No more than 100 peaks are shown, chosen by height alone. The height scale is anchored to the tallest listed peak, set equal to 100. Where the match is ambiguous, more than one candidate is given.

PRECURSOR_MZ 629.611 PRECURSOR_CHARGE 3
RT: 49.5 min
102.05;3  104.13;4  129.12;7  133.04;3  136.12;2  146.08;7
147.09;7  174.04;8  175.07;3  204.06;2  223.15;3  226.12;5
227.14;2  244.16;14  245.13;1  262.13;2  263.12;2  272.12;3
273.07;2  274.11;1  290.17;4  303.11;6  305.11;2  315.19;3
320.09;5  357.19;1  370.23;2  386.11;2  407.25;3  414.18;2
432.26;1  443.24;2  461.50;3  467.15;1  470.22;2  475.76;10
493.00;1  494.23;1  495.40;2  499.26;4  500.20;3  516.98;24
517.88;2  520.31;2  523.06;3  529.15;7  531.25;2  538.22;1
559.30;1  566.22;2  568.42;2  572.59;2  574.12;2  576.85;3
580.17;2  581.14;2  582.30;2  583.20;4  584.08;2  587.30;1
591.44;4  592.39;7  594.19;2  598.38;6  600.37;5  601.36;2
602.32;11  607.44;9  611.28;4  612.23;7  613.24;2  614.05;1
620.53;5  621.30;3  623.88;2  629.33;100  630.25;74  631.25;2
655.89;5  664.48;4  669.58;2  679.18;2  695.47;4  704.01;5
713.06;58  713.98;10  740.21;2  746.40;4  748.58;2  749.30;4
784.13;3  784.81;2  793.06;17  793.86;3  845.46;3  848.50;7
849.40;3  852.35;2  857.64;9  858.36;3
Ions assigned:
y13++	713.06
y14++	793.06
y2	244.16
y13+++	475.76
y15++	857.64
b1	174.04
y1-H2O	129.12
a1	146.08
y14+++	529.15
y15-H2O++	848.50
y1	147.09
b2	303.11
y11++	600.37
y2-H2O	226.12
y7	746.40
imm. M	104.13
y3	315.19
y8	845.46
y4	443.24
Possible identities:
* [Acetyl]-MEC[Carbamidomethyl]PQC[Carbamidomethyl]GHVSSEKAPK | confident
Modified residues: acetylation on the N-terminus, carbamidomethylation on C3 and carbamidomethylation on C6
Elemental formula: C76H123N23O27S3
Matched intensity: 30%
Bond coverage: 10 of 15
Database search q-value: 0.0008
Residues the ladder does not order: P4-Q5, C6-H8, S10-E12

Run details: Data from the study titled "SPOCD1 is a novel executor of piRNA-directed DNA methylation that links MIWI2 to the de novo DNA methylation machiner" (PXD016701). Sampled organism(s): Mus musculus. E16.5 foetal testes (50 per replicate) lysed hypotonically, benzonase-treated, anti-HA magnetic bead IP, Rapigest elution, trypsin digestion, STAGE-tip desalting; nanoLC (50 cm EasySpray) on Orbitrap Fusion Lumos, label-free DDA. The digest was prepared with trypsin. Spectra from Orbitrap Fusion Lumos, fragmentation method HCD. Fragment masses are of low resolution, good to about 0.5 m/z.